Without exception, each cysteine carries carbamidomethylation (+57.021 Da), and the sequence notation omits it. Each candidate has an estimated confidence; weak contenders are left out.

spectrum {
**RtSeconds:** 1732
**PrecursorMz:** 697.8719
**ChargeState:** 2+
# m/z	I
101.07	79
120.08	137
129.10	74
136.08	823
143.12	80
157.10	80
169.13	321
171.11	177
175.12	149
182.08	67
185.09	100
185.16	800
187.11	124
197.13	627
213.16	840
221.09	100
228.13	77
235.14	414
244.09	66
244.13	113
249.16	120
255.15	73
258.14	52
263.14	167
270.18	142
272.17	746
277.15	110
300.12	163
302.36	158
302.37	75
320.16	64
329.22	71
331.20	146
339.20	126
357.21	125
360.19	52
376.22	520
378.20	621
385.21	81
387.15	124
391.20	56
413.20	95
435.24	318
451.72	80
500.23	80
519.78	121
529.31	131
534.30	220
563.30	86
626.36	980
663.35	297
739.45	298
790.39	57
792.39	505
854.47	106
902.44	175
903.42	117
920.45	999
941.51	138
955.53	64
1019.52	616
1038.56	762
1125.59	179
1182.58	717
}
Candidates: {"VLYVQEEVYPR": "99%"}
Elemental formula: C65H99N15O19 | Backbone bonds with an ion: 9 of 10 | Neutral mass: 1393.729 Da
Marked peaks:
101.07 → Imm-Q
136.08 → Imm-Y
175.12 → y1
185.16 → a2
213.16 → b2
228.13 → int(VQ)
235.14 → int(YV-CO)
249.16 → int(LY-CO)
255.15 → y2-NH3
263.14 → int(YV)
272.17 → y2
277.15 → int(LY)
360.19 → int(VYP)
376.22 → b3
387.15 → int(QEE)
391.20 → int(YVQ)
435.24 → y3
451.72 → y7-H2O 2+
534.30 → y4
663.35 → y5
792.39 → y6
902.44 → y7-H2O
903.42 → y7-NH3
920.45 → y7
1019.52 → y8
1182.58 → y9

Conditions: The sample was prepared from Legionella pneumophila. The digest was prepared with trypsin. The instrument in this experiment was Q Exactive; ions were fragmented by HCD.